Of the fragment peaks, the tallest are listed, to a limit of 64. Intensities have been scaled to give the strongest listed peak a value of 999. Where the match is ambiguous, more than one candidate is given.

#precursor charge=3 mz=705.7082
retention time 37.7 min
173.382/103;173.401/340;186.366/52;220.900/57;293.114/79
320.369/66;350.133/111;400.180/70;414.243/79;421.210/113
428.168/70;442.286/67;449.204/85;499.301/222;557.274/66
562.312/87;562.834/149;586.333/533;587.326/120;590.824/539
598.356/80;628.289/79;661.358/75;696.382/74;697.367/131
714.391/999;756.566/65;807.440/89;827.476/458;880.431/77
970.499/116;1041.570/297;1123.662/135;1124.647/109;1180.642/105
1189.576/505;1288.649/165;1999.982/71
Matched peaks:
| m/z | ion |
|---|---|
| 293.114 | b2 |
| 350.133 | b3 |
| 414.243 | y7(2+) |
| 421.210 | a4 |
| 449.204 | b4 |
| 499.301 | y4 |
| 586.333 | y5 |
| 661.358 | b6 |
| 696.382 | y6-H2O |
| 697.367 | y6-NH3 |
| 714.391 | y6 |
| 827.476 | y7 |
| 1041.570 | y9 |
| 1189.576 | b11 |
| 1288.649 | b12 |
Candidates:
- YEGVIVENGLDVIQSPNLR [0.99]
Modifications: none
Chemical formula: C93H151N25O31
Precursor mass error: +0.9 ppm
Source protein: Trigger factor (tig, A0A0D8FY46)
Taxon: Ferrimicrobium acidiphilum
Observed mass: 2114.103 Da
Residues the ladder does not order: Y1-E2, I5-V6, E7-L10, P16-R19

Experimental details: Species of origin: Ferrimicrobium acidiphilum DSM 19497. Sample details: run type: fraction series; strain: DSM 19497; material: cells; fraction: basic reverse phase fraction 10. Proteins were proteolysed with trypsin. Run on Orbitrap Fusion, fragmented with HCD.